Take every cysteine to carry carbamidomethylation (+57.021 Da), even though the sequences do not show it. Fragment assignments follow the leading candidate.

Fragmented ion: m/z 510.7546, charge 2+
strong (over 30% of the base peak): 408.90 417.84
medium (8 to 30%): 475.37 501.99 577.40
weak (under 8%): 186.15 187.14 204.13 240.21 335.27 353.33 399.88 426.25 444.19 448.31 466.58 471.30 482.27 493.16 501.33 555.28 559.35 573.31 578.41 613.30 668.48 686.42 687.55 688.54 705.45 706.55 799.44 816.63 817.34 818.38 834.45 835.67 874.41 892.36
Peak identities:
mz,ion
204.13,y2
335.27,y3
353.33,y6(2+)
408.90,y7-H2O(2+)
417.84,y7(2+)
426.25,b4-H2O
448.31,y4
475.37,y8(2+)
501.99,precursor-H2O(2+)
555.28,b5-H2O
559.35,y5-H2O
573.31,b5
577.40,y5
578.41,y5 iso1
686.42,b6
705.45,y6
706.55,y6 iso1
799.44,b7-H2O
817.34,b7
818.38,b7 iso1
834.45,y7
874.41,b8
Best match: ADEKELMGK
Probability: 99%
Alternatives: none
Elemental formula: C42H73N11O16S; Theoretical neutral mass: 1019.4957 Da; Explained intensity: 87%; Observed mass: 1019.495 Da; Residues the ladder does not order: none

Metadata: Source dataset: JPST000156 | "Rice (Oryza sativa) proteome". Origin (species): Oryza sativa. Sample details: material: undifferentiated cultured cells; extract: tryptic digest. Protein cleavage by trypsin. Analysis was carried out on LTQ Orbitrap. Fragments were measured at unit resolution, so match them within 0.5 m/z.